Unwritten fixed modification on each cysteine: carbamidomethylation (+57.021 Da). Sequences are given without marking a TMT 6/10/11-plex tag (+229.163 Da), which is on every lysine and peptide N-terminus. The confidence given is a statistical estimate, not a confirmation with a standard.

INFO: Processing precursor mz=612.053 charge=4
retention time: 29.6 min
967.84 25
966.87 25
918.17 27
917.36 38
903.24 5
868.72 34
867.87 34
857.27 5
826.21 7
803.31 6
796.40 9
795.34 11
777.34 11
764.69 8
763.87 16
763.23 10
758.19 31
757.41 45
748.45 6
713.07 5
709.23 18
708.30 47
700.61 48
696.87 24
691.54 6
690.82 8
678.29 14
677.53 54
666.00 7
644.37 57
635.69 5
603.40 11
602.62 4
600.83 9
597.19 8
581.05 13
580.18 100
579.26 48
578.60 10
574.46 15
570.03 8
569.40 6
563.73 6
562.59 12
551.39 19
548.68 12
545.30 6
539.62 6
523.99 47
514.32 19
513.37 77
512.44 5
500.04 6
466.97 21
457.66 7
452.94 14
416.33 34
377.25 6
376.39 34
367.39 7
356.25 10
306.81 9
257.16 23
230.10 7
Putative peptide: ADYESHNLYTCEVVHK plus a sodium ion in place of a proton (+21.982 Da), site not determined
How sure: 90%
Other contenders: none
Matched peaks:
- 580.18: b8++ or y12+++
- 513.37: y2
- 677.53: y14+++
- 579.26: b3
- 700.61: y9++
- 523.99: b7++
- 708.30: b4
- 757.41: y10++
- 917.36: b13++
- 867.87: b12++
- 416.33: b2
- 376.39: y1
- 966.87: b14++
- 257.16: y2++
- 466.97: b6++
- 514.32: y2 13C
- 551.39: a3 or y11+++
- 709.23: b4 13C
- 562.59: y7++
- 795.34: b5
- 777.34: b5-H2O
- 356.25: y4++
- 306.81: y3++
- 690.82: b15+++
- 826.21: y11++
- 377.25: y1 13C
- 748.45: y10-H2O++

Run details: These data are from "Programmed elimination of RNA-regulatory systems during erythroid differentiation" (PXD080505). The study covers Homo sapiens and Mus musculus. Enzyme: trypsin. Fragmentation technique: CID. MS2 resolution: low (0.5 m/z tolerance).